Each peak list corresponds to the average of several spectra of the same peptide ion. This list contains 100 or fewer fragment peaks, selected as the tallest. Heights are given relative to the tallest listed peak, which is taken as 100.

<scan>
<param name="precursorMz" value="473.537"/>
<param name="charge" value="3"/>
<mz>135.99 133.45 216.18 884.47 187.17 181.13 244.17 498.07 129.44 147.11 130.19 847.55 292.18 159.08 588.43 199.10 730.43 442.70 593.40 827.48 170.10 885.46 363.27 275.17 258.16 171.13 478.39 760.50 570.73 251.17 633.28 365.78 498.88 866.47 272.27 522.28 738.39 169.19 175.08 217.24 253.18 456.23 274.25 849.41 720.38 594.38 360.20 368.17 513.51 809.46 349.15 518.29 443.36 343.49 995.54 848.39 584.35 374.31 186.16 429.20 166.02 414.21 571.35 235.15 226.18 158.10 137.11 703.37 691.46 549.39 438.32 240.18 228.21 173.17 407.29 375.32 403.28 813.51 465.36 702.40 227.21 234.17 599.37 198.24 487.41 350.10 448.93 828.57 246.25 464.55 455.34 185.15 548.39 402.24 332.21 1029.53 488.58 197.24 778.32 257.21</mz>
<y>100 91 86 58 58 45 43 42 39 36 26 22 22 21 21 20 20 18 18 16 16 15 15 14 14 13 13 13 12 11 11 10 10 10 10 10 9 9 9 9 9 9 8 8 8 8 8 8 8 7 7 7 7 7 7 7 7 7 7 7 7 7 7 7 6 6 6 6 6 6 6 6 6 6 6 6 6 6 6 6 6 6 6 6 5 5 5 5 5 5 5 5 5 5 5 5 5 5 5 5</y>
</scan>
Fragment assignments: 147.11 -> y1, 363.27 -> y3, 478.39 -> y4, 593.40 -> y5, 730.43 -> y6, 365.78 -> y6++, 827.48 -> y7, 884.47 -> y8, 442.70 -> y8++, 588.43 -> y10++, 244.17 -> b2, 407.29 -> b3, 258.16 -> y2-H2O, 866.47 -> y8-H2O, 226.18 -> b2-H2O, 518.29 -> b4-NH3, 216.18 -> a2, 135.99 -> Imm-Y, 159.08 -> Imm-W, 594.38 -> y5 iso1, 828.57 -> y7 iso1, 885.46 -> y8 iso1
Top candidate: GWYQGPHDDSEK
Certainty: almost certain
Not ruled out: none found
PTMs: none | Monoisotopic mass: 1417.5899 Da

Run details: This sample is of Zea mays origin. Fragmented by HCD. The fragment scans are low resolution (about ±0.5 m/z).